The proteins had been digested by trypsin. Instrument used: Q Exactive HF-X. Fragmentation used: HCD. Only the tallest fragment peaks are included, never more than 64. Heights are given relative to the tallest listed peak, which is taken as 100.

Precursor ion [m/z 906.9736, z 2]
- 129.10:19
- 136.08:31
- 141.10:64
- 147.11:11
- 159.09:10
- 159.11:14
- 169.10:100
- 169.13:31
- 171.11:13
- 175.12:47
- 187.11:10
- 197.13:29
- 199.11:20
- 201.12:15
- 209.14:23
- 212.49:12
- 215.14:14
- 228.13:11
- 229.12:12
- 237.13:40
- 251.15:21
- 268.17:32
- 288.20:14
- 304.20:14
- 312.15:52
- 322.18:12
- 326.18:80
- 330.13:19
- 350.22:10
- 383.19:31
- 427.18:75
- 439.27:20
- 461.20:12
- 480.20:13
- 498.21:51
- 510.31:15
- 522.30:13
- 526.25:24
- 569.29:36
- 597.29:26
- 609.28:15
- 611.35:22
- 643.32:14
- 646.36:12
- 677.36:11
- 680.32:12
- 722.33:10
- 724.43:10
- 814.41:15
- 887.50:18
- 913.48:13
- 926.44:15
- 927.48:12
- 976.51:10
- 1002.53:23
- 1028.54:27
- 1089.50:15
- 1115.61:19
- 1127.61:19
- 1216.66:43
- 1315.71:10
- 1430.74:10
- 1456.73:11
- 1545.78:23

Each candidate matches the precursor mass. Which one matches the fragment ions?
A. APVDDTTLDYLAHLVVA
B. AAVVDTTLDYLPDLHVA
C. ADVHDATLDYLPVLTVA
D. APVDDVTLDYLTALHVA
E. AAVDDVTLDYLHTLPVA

D: APVDDVTLDYLTALHVA.

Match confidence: confident
Peak assignments:
136.08 imm. Y
141.10 a2
169.10 b2
169.13 int. PV-CO
171.11 y2-H2O
197.13 int. PV
201.12 int. VT
209.14 int. HV-CO
215.14 int. TL
229.12 int. LD
237.13 int. HV
251.15 int. LH
268.17 b3
312.15 int. PVD
326.18 y3
330.13 int. VDD
350.22 int. LHV
383.19 b4
427.18 int. PVDD
439.27 y4
480.20 b5-H2O
498.21 b5
510.31 y5
526.25 int. PVDDV
569.29 a6
597.29 b6
611.35 y6
680.32 b7-H2O
724.43 y7
887.50 y8
926.44 b9
1002.53 y9
1089.50 b10
1115.61 y10
1216.66 y11
1315.71 y12
1430.74 y13
1545.78 y14